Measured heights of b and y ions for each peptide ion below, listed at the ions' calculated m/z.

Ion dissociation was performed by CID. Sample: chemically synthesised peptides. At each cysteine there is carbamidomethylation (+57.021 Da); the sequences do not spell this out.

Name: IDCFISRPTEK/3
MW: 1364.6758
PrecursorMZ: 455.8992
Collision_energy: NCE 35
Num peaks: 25
138.581 42 y(2)^2+
147.113 78 y(1)
189.105 10 y(3)^2+
229.118 787 b(2)
237.632 18 y(4)^2+
276.155 80 y(2)
315.682 127 y(5)^2+
359.198 759 y(6)^2+
377.203 38 y(3)
389.149 288 b(3)
415.740 713 y(7)^2+
446.721 999 b(7)^2+
474.256 198 y(4)
489.274 968 y(8)^2+
495.247 24 b(8)^2+
536.217 160 b(4)
610.292 153 b(10)^2+
630.357 43 y(5)
649.301 133 b(5)
717.389 106 y(6)
736.333 28 b(6)
830.473 52 y(7)
892.435 34 b(7)
977.541 32 y(8)
989.487 1 b(8)

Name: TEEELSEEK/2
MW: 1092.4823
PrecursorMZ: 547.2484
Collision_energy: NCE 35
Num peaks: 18
231.098 291 b(2)
276.155 67 y(2)
303.161 21 y(5)^2+
360.140 68 b(3)
367.682 5 y(6)^2+
405.198 60 y(3)
432.203 61 y(7)^2+
489.183 230 b(4)
492.230 290 y(4)
496.725 42 y(8)^2+
602.267 99 b(5)
605.314 145 y(5)
689.299 50 b(6)
734.357 219 y(6)
818.341 175 b(7)
863.399 999 y(7)
947.384 48 b(8)
992.442 33 y(8)

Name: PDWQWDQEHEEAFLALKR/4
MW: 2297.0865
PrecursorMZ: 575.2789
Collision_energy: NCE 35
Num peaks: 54
175.119 58 y(1)
208.653 15 y(3)^2+
213.087 176 b(2)
244.171 95 y(4)^2+
273.513 5 y(7)^3+
300.713 109 y(5)^2+
303.214 115 y(2)
359.541 6 y(9)^3+
374.247 54 y(6)^2+
399.166 118 b(3)
405.228 158 y(10)^3+
409.766 41 y(7)^2+
416.298 346 y(3)
448.242 30 y(11)^3+
474.287 67 y(8)^2+
487.335 714 y(4)
490.928 173 y(12)^3+
527.225 186 b(4)
538.809 104 y(9)^2+
600.419 221 y(5)
607.338 292 y(10)^2+
611.749 63 b(9)^2+
633.983 80 y(15)^3+
671.859 66 y(11)^2+
676.271 78 b(10)^2+
708.666 13 b(17)^3+
713.304 187 b(5)
734.352 358 y(17)^3+
735.889 192 y(12)^2+
740.792 157 b(11)^2+
747.488 74 y(6)
776.310 503 b(12)^2+
793.402 372 y(13)^2+
818.525 42 y(7)
828.331 162 b(6)
849.845 367 b(13)^2+
886.442 999 y(14)^2+
906.387 146 b(14)^2+
941.905 324 b(15)^2+
947.567 25 y(8)
950.471 176 y(15)^2+
956.390 23 b(7)
1043.511 2 y(16)^2+
1062.495 1 b(17)^2+
1076.610 20 y(9)
1085.432 21 b(8)
1213.669 4 y(10)
1222.491 3 b(9)
1342.711 2 y(11)
1351.534 1 b(10)
1470.770 4 y(12)
1480.576 1 b(11)
1585.797 1 y(13)
1698.682 1 b(13)

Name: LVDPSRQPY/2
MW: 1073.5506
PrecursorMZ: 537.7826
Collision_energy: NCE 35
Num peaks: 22
182.081 121 y(1)
213.160 278 b(2)
279.134 306 y(2)
282.150 5 y(4)^2+
328.187 433 b(3)
334.690 1 b(6)^2+
374.193 169 y(6)^2+
398.719 16 b(7)^2+
407.193 46 y(3)
425.239 49 b(4)
431.706 604 y(7)^2+
447.246 999 b(8)^2+
481.241 107 y(8)^2+
512.271 10 b(5)
563.294 18 y(4)
650.326 36 y(5)
668.373 79 b(6)
747.378 796 y(6)
796.431 352 b(7)
862.405 938 y(7)
893.484 90 b(8)
961.474 15 y(8)

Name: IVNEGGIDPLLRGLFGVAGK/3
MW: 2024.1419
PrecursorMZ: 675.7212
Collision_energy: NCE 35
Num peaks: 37
204.134 1 y(2)
213.160 36 b(2)
216.134 4 y(5)^2+
275.171 2 y(3)
327.203 26 b(3)
346.211 2 y(7)^2+
374.240 2 y(4)
431.261 9 y(5)
452.772 5 y(9)^2+
456.245 59 b(4)
513.267 22 b(5)
570.288 21 b(6)
578.330 11 y(6)
614.382 192 y(12)^2+
639.364 20 b(12)^2+
683.372 8 b(7)
691.414 5 y(7)
724.417 11 b(14)^2+
728.438 68 y(14)^2+
748.435 8 y(8)
756.948 158 y(15)^2+
785.459 549 y(16)^2+
797.951 6 b(15)^2+
798.399 50 b(8)
826.462 5 b(16)^2+
849.981 144 y(17)^2+
875.996 8 b(17)^2+
895.452 7 b(9)
904.536 1 y(9)
907.002 999 y(18)^2+
940.025 3 b(19)^2+
1008.536 6 b(10)
1017.620 3 y(10)
1121.620 1 b(11)
1130.704 1 y(11)
1227.757 8 y(12)
1512.890 1 y(15)

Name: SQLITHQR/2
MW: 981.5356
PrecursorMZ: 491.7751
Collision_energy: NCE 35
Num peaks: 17
175.119 259 y(1)
216.098 618 b(2)
271.146 42 y(4)^2+
303.178 341 y(2)
329.182 539 b(3)
384.230 336 y(6)^2+
404.719 95 b(7)^2+
440.236 614 y(3)
442.266 307 b(4)
448.259 357 y(7)^2+
541.284 999 y(4)
543.314 198 b(5)
654.368 958 y(5)
680.373 280 b(6)
767.452 622 y(6)
808.431 194 b(7)
895.511 9 y(7)

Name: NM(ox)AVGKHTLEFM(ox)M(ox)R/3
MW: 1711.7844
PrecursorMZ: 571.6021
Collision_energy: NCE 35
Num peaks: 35
175.119 17 y(1)
235.099 11 y(3)^2+
262.086 227 b(2)
308.633 20 y(4)^2+
309.157 9 b(6)^2+
322.154 23 y(2)
333.123 144 b(3)
373.154 13 y(5)^2+
377.687 40 b(7)^2+
428.211 101 b(8)^2+
432.191 92 b(4)
469.190 85 y(3)
480.220 65 y(7)^2+
484.753 130 b(9)^2+
489.213 26 b(5)
548.749 131 y(8)^2+
549.274 286 b(10)^2+
612.797 35 y(9)^2+
616.258 200 y(4)
617.308 65 b(6)
622.808 26 b(11)^2+
641.308 201 y(10)^2+
690.842 351 y(11)^2+
696.326 37 b(12)^2+
726.360 999 y(12)^2+
745.301 312 y(5)
754.366 33 b(7)
769.844 25 b(13)^2+
799.878 33 y(13)^2+
855.414 15 b(8)
858.385 123 y(6)
959.432 47 y(7)
968.498 11 b(9)
1096.491 23 y(8)
1097.541 12 b(10)

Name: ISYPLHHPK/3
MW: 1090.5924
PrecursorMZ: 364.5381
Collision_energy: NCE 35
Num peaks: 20
147.113 3 y(1)
191.116 1 y(3)^2+
201.123 94 b(2)
244.166 47 y(2)
259.645 8 y(4)^2+
316.187 6 y(5)^2+
356.195 41 b(6)^2+
364.714 5 y(6)^2+
381.224 21 y(3)
424.724 37 b(7)^2+
446.245 674 y(7)^2+
461.239 10 b(4)
473.251 8 b(8)^2+
489.761 999 y(8)^2+
518.283 39 y(4)
574.324 1 b(5)
631.367 6 y(5)
711.382 1 b(6)
728.420 26 y(6)
848.441 1 b(7)

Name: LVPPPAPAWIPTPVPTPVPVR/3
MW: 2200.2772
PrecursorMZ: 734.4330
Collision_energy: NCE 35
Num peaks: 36
235.658 10 y(4)^2+
274.187 12 y(2)
284.184 68 y(5)^2+
310.213 33 b(3)
334.708 13 y(6)^2+
371.240 94 y(3)
383.235 495 y(7)^2+
407.265 113 b(4)
470.309 49 y(4)
481.295 666 y(9)^2+
504.318 115 b(5)
567.361 200 y(5)
575.355 169 b(6)
580.345 999 y(11)^2+
636.887 562 y(12)^2+
668.409 453 y(6)
672.408 437 b(7)
743.445 50 b(8)
765.446 821 y(14)^2+
765.462 821 y(7)
813.972 145 y(15)^2+
849.490 179 y(16)^2+
864.530 127 y(8)
929.524 340 b(9)
946.543 79 y(18)^2+
961.583 572 y(9)
995.070 506 y(19)^2+
1042.608 644 b(10)
1044.604 131 y(20)^2+
1062.631 60 y(10)
1139.661 28 b(11)
1159.683 221 y(11)
1240.709 200 b(12)
1337.762 27 b(13)
1436.830 142 b(14)
1634.930 23 b(16)

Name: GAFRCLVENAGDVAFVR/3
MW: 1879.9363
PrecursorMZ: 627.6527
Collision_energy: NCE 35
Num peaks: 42
211.132 1 y(3)^2+
274.187 55 y(2)
276.134 6 b(3)
296.184 4 y(5)^2+
353.179 21 b(6)^2+
382.208 4 y(7)^2+
402.713 68 b(7)^2+
417.727 19 y(8)^2+
421.256 293 y(3)
432.235 28 b(4)
467.234 120 b(8)^2+
474.749 72 y(9)^2+
492.293 641 y(4)
524.256 173 b(9)^2+
539.270 97 y(10)^2+
559.774 822 b(10)^2+
588.285 109 b(11)^2+
588.804 135 y(11)^2+
591.361 261 y(5)
592.266 77 b(5)
645.346 7 y(12)^2+
645.798 146 b(12)^2+
695.333 458 b(13)^2+
705.350 68 b(6)
706.388 201 y(6)
725.361 7 y(13)^2+
730.851 175 b(14)^2+
763.410 999 y(7)
804.385 280 b(15)^2+
804.419 280 b(7)
834.447 120 y(8)
853.920 133 b(16)^2+
876.946 10 y(15)^2+
912.465 1 y(16)^2+
933.461 88 b(8)
948.490 96 y(9)
1047.504 16 b(9)
1077.532 54 y(10)
1118.541 3 b(10)
1175.563 2 b(11)
1176.601 4 y(11)
1290.590 7 b(12)

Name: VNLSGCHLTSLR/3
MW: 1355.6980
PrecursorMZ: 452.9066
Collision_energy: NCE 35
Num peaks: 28
175.119 9 y(1)
188.121 1 y(3)^2+
214.119 182 b(2)
238.645 1 y(4)^2+
288.203 10 y(2)
295.187 3 y(5)^2+
327.203 62 b(3)
363.716 17 y(6)^2+
375.235 21 y(3)
384.677 6 b(7)^2+
414.235 29 b(4)
441.219 128 b(8)^2+
443.732 60 y(7)^2+
471.256 9 b(5)
472.243 431 y(8)^2+
476.283 26 y(4)
491.742 2 b(9)^2+
515.759 658 y(9)^2+
535.258 2 b(10)^2+
572.301 999 y(10)^2+
589.367 13 y(5)
629.322 277 y(11)^2+
726.426 5 y(6)
768.346 5 b(7)
881.430 1 b(8)
886.456 1 y(7)
943.478 2 y(8)
1030.510 1 y(9)

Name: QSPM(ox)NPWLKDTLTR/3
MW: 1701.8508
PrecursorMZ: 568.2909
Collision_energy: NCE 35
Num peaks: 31
175.119 23 y(1)
195.129 3 y(3)^2+
216.098 42 b(2)
276.167 65 y(2)
303.166 8 y(5)^2+
313.151 24 b(3)
367.214 172 y(6)^2+
389.251 75 y(3)
423.756 84 y(7)^2+
460.186 28 b(4)
490.298 225 y(4)
516.795 101 y(8)^2+
565.322 19 y(9)^2+
574.229 11 b(5)
605.325 262 y(5)
607.287 39 b(10)^2+
622.343 283 y(10)^2+
657.811 34 b(11)^2+
671.282 23 b(6)
695.861 73 y(11)^2+
714.353 78 b(12)^2+
733.420 212 y(6)
744.387 999 y(12)^2+
764.877 23 b(13)^2+
787.903 43 y(13)^2+
846.504 133 y(7)
857.361 20 b(7)
970.445 14 b(8)
1032.584 10 y(8)
1129.636 3 y(9)
1243.679 1 y(10)

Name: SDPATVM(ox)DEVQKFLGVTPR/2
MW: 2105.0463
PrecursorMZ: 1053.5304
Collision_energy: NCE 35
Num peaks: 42
373.219 25 y(3)
472.204 16 b(5)
472.288 16 y(4)
523.311 7 y(9)^2+
529.309 64 y(5)
571.272 17 b(6)
642.393 39 y(6)
659.303 6 b(12)^2+
694.880 11 y(12)^2+
718.308 11 b(7)
732.837 18 b(13)^2+
768.398 23 y(13)^2+
789.379 102 b(14)^2+
789.462 102 y(7)
817.890 28 b(15)^2+
817.932 28 y(14)^2+
833.335 27 b(8)
867.424 10 b(16)^2+
868.456 33 y(15)^2+
903.975 20 y(16)^2+
917.557 83 y(8)
917.948 83 b(17)^2+
952.501 999 y(17)^2+
962.377 44 b(9)
1010.014 36 y(18)^2+
1045.615 38 y(9)
1061.446 25 b(10)
1144.684 43 y(10)
1189.504 22 b(11)
1273.726 111 y(11)
1317.599 25 b(12)
1388.753 67 y(12)
1464.667 13 b(13)
1535.789 74 y(13)
1577.752 41 b(14)
1634.773 28 b(15)
1634.857 28 y(14)
1733.841 56 b(16)
1735.905 7 y(15)
1806.942 3 y(16)
1834.889 12 b(17)
1931.942 13 b(18)

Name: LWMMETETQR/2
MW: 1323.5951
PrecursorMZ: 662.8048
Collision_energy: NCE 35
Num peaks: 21
300.171 543 b(2)
303.178 38 y(2)
317.661 2 y(5)^2+
382.183 2 y(6)^2+
404.225 175 y(3)
431.211 229 b(3)
447.703 3 y(7)^2+
513.223 45 y(8)^2+
533.268 166 y(4)
562.252 82 b(4)
606.263 166 y(9)^2+
634.315 343 y(5)
691.294 102 b(5)
763.358 429 y(6)
792.342 63 b(6)
894.399 588 y(7)
921.384 71 b(7)
1022.432 25 b(8)
1025.439 999 y(8)
1150.491 30 b(9)
1211.518 10 y(9)